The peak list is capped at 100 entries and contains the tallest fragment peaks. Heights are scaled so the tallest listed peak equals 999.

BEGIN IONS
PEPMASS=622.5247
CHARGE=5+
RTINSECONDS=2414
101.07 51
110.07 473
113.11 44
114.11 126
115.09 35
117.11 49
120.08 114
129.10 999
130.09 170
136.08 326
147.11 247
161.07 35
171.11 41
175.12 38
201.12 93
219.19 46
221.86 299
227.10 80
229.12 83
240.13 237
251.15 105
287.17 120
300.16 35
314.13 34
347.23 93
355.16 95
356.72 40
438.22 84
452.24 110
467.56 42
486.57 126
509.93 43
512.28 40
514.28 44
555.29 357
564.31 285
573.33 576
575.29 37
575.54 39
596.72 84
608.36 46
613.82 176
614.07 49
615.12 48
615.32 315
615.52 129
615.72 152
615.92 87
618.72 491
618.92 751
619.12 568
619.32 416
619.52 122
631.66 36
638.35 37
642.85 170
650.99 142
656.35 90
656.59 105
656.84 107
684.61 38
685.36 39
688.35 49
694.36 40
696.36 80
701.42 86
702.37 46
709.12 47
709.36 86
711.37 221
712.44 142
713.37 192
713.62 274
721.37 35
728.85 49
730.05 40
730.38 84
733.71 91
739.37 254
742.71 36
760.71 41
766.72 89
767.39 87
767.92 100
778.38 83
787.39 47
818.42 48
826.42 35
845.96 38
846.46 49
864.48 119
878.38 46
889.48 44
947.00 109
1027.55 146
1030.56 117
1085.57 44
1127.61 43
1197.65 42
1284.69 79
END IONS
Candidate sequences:
1. EKDLAVHQTGHNSGVIHSGIYYKPESLK at M+1 - 0.90
Modifications: none
Share of listed intensity explained: 61%
Backbone bonds with an ion: 12 of 27
Organism: Homo sapiens
Residues whose order the peaks leave open: E1-N12, G14-V15, G19-I20, P24-E25, S26-L27
Ion assignments:
| m/z | ion |
|---|---|
| 101.07 | imm(Q) |
| 110.07 | imm(H) |
| 129.10 | y1-H2O |
| 130.09 | y1-NH3 |
| 136.08 | imm(Y) |
| 147.11 | y1 |
| 171.11 | internal AV |
| 201.12 | internal SL |
| 227.10 | internal PE |
| 229.12 | internal DL |
| 240.13 | b2-H2O |
| 251.15 | internal IH |
| 287.17 | y5++ |
| 300.16 | internal DLA |
| 314.13 | internal PES |
| 347.23 | y3 |
| 355.16 | b3-H2O |
| 452.24 | b8-H2O++ |
| 512.28 | y13+++ |
| 514.28 | y8++ |
| 564.31 | y15+++ |
| 573.33 | y5 |
| 618.72 | prec-H2O^5 |
| 618.92 | prec-NH3^5 |
| 619.12 | prec-NH3^5 iso1 |
| 619.32 | prec-NH3^5 iso2 |
| 619.52 | prec-NH3^5 iso3 |
| 638.35 | b6-H2O |
| 642.85 | y11++ |
| 694.36 | b20+++ |
| 701.42 | y6 |
| 702.37 | y12-H2O++ |
| 711.37 | y12++ |
| 728.85 | b14-H2O++ |
| 767.92 | y13++ |
| 778.38 | b15-H2O++ |
| 787.39 | b15++ |
| 845.96 | y15++ |
| 846.46 | y15++ iso1 |
| 864.48 | y7 |
| 889.48 | y16++ |
| 1027.55 | y8 |
| 1197.65 | y10 |
| 1284.69 | y11 |

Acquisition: The biological source of the sample is Homo sapiens. Sample conditions: material: kidney tissue; method: LC-MS/MS, Q Exactive HF. The protease used was trypsin. The peptide ions were fragmented by HCD.